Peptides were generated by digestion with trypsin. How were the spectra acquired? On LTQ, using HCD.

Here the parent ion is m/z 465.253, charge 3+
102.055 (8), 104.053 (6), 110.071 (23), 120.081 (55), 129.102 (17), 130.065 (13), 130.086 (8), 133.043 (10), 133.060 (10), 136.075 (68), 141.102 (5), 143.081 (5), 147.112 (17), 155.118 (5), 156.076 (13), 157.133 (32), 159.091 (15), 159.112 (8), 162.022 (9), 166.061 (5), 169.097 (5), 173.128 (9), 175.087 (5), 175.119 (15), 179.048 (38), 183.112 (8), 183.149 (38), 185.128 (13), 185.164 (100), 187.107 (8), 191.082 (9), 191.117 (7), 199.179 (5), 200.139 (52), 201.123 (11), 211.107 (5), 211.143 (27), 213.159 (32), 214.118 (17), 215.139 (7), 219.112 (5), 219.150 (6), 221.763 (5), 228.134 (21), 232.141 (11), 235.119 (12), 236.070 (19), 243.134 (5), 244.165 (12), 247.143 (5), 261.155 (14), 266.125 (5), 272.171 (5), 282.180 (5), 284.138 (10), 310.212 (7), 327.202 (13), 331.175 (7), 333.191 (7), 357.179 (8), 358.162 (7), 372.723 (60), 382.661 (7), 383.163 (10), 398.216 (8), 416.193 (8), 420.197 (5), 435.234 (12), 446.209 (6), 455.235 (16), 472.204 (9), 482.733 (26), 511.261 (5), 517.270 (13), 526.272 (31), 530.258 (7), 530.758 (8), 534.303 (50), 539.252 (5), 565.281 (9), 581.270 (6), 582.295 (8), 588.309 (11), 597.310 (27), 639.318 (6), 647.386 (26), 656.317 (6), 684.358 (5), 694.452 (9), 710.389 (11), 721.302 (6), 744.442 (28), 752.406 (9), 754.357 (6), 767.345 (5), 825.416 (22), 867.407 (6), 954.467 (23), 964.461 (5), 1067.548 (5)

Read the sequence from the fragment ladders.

Precursor record: m/z 465.253 | charge 3+ | neutral mass 1392.737 Da.

With water plus a proton (19.018) as the starting point, the y ladder from the C-terminus reads:
y1 147.112: +128.094 = K
y2 261.155: +114.043 = N
y3 398.216: +137.061 = H
y4 455.235: +57.019 = G
y5 526.272: +71.037 = A
y6 597.310: +71.038 = A
y7 710.389: +113.079 = L/I
y8 825.416: +115.027 = D
y9 954.467: +129.051 = E
y10 1067.548: +113.081 = L/I
Final y -> MH+: 326.20 = a gap (residues unknown)

Stepping through the b ions from the N-terminus, beginning from a proton (1.007):
b2 213.159: +212.152 = possibly L/I + V
b3 327.202: +114.043 = N
b? 684.358: +357.156 = a gap (residues unknown)

So far the sequence reads [212.152]NLEDLAAGHNK, with masses in place of the unread parts. L is written for L/I.

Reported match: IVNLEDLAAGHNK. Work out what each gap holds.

212.152: IV, 212.152 by calculation
Its calculated mass is 1392.736 Da, and the precursor gives 1392.737.

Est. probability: 99%
Ion assignments:
102.055	immonium E
110.071	immonium H
129.102	y1-H2O+
130.086	y1-NH3+
147.112	y1+
185.164	a2+
213.159	b2+
261.155	y2+
266.125	AGH internal
327.202	b3+
357.179	NLE internal
358.162	LED internal
398.216	y3+
455.235	y4+
472.204	NLED internal
526.272	y5+
582.295	y11-H2O++
597.310	y6+
684.358	b6+
710.389	y7+
825.416	y8+
954.467	y9+
1067.548	y10+